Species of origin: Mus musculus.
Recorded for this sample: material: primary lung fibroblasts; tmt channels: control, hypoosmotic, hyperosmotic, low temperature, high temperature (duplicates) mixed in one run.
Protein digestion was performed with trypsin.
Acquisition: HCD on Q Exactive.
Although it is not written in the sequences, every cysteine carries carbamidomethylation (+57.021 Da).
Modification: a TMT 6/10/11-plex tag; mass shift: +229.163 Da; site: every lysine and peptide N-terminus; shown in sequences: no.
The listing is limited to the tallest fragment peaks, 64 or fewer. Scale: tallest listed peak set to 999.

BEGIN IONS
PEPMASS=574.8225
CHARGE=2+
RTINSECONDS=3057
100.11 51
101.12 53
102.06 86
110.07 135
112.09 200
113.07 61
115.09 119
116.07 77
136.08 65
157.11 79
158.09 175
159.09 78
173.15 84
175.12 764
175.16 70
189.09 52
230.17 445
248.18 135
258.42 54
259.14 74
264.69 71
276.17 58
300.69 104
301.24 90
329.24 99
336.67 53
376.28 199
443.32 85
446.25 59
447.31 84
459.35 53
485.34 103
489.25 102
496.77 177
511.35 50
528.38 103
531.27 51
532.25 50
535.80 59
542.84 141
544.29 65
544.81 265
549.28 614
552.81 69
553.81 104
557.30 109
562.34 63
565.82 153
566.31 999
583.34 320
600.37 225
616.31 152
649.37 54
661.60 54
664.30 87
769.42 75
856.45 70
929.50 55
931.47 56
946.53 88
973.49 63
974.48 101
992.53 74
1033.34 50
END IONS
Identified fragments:
mz,ion
175.12,y(1) +R
276.17,y(2) +T
549.28,y(4) +WS
664.30,y(5) +D
329.24,b(1) +V
485.34,b(2) +R
600.37,b(3) +D
157.11,y(1)-H2O
158.09,y(1)-NH3
259.14,y(2)-NH3
531.27,y(4)-H2O
532.25,y(4)-NH3
583.34,b(3)-NH3
769.42,b(4)-NH3
856.45,b(5)-NH3
301.24,a(1)
565.82,precursor-H2O^2
566.31,precursor-NH3^2
189.09,internal ST
112.09,imm R-NH3
159.09,imm W
230.17,tag ion
Match: VRDWSTR
Estimated confidence: 0.95
Also possible: none
Theoretical neutral mass: 1147.6301 Da
Share of listed intensity explained: 56%
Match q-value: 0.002
Organism: Mus musculus
Measured neutral mass: 1147.630 Da
Residues the ladder does not order: W4-S5